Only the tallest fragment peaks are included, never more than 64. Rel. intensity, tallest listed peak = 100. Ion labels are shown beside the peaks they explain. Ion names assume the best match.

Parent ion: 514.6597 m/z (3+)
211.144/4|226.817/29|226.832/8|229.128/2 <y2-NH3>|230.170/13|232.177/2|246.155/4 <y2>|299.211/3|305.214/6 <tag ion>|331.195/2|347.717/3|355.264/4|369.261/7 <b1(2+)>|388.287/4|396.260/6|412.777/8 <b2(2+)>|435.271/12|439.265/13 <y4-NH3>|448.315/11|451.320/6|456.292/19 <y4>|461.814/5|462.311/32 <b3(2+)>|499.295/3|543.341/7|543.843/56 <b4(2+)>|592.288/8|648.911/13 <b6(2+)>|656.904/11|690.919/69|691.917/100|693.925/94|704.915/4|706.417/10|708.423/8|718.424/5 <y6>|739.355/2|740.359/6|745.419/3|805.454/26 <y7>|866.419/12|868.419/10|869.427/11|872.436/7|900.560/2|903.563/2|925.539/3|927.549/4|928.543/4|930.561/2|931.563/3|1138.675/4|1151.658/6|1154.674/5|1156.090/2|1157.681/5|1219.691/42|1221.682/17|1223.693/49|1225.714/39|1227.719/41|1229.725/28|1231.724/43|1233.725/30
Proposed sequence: [+304.2071]-K[+304.2071]SVYPLAR
Est. probability: 0.99
Other contenders: none found
PTMs: a TMTpro tag on the N-terminus and a TMTpro tag on K1 | Formula: C59[13C]14H122N14[15N]4O17 | Error: -0.9 ppm | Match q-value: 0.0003 | Protein match: Aspartate-semialdehyde dehydrogenase (asd, Q6MQI2) | Residues: 269-276 | Precursor neutral mass: 1540.957 Da | Residues whose order the peaks leave open: P5-L6, A7-R8

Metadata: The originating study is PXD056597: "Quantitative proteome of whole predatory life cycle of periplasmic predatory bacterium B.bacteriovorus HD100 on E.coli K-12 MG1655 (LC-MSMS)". Organism(s): Bdellovibrio bacteriovorus HD100. The sample: strain: HD100 and K-12 MG1655; material: cell pellet; genotype: wild type; medium: Ca/HEPES buffer. Proteins were cut into peptides with trypsin. Instrument | Orbitrap Fusion Lumos.